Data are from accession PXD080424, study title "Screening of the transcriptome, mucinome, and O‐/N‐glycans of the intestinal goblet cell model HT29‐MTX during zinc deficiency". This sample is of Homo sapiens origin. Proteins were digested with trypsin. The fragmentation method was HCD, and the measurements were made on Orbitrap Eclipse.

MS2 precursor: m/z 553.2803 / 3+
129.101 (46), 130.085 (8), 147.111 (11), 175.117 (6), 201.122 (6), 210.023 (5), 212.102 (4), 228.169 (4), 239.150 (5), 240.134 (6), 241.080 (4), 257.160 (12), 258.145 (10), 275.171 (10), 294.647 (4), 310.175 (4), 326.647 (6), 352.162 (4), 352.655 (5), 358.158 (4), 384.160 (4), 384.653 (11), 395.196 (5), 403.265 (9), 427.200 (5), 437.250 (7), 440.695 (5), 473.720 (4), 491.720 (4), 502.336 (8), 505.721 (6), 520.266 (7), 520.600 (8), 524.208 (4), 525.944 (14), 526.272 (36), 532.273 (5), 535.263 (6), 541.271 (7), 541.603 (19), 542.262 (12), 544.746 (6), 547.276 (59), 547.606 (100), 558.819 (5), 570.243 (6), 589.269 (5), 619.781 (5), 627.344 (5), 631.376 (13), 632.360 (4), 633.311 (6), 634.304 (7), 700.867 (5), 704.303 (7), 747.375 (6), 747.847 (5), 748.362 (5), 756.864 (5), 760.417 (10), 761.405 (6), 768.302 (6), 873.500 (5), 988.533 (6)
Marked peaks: {"p-NH3³⁺": 547.606, "p-H2O³⁺": 547.276, "y(1)-H2O": 129.101, "y(5)": 631.376, "y(2)-H2O": 257.160, "y(1)": 147.111, "b(6)-NH3²⁺": 384.653, "y(2)": 275.171, "y(6)": 760.417, "y(2)-NH3": 258.145, "y(3)": 403.265, "y(4)": 502.336, "y(1)-NH3": 130.085, "y(7)²⁺": 437.250, "y(8)": 988.533, "b(5)-H2O²⁺": 326.647, "b(8)-NH3²⁺": 505.721, "b(9)-NH3²⁺": 570.243, "b(6)-NH3": 768.302, "b(12)-NH3²⁺": 747.847, "y(12)-NH3²⁺": 756.864, "y(9)²⁺": 558.819, "y(11)²⁺": 700.867, "y(10)²⁺": 627.344, "y(7)": 873.500, "b(7)-H2O²⁺": 440.695, "b(10)-NH3²⁺": 619.781, "int DLE": 358.158, "b(2)-NH3": 241.080, "int VK": 228.169, "b(6)-H2O²⁺": 384.160}
Likeliest peptide: QEM[Oxidation]HKDLEEVKQK (99%)
Modifications: oxidation on M3
Formula: C69H116N20O25S
Monoisotopic mass: 1656.8141 Da
From protein: Apolipoprotein A-I (APOA1, P15497)
Order not shown by the fragments: Q1-E2